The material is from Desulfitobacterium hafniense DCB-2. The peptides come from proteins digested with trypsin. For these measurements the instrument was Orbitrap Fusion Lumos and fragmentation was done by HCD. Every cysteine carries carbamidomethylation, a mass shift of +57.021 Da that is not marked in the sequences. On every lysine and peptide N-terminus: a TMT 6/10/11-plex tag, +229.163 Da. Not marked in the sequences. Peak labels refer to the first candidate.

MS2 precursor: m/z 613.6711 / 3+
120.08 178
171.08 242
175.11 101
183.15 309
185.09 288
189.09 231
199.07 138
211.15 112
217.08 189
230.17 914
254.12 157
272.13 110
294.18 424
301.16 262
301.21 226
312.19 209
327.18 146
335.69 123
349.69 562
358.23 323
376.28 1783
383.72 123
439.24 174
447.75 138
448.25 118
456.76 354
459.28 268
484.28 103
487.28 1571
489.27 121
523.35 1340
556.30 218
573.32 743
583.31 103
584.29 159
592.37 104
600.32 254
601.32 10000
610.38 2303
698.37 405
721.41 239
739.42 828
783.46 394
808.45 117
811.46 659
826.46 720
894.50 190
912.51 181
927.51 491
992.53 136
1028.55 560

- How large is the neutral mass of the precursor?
  Taking the proton mass 1.00728 off the m/z and then multiplying by 3 gives 1837.991 Da.

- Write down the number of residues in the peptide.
  It has 13 residues.

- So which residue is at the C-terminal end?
  K (lysine).

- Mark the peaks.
  120.08: imm. F
171.08: internal TS-H2O
183.15: internal PL-CO
189.09: internal TS
199.07: internal SE-H2O
211.15: internal PL
217.08: internal SE
230.17: tag ion
294.18: internal PLT-H2O
301.21: b1
312.19: internal PLT
358.23: b2
376.28: y1
459.28: a3
487.28: b3
523.35: y2
573.32: a4
583.31: b4-H2O
584.29: b4-NH3
592.37: y3-H2O
601.32: b4
610.38: y3
698.37: b5
721.41: y4-H2O
739.42: y4
783.46: a6
808.45: y5-H2O
811.46: b6
826.46: y5
894.50: b7-H2O
912.51: b7
927.51: y6
1028.55: y7

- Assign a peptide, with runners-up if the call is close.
  AGENPLTTSESFK
How sure: 0.99
Next best: -

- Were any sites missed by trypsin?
  The peptide contains none.

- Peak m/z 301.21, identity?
  The m/z 301.21 peak is b1, meaning the first residue (A), charge 1+.

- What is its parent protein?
  Leucine--tRNA ligase (leuS, B8FUR3), residues 468 to 480.

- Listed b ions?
  b1, b2, b3, b4, b5, b6 and b7.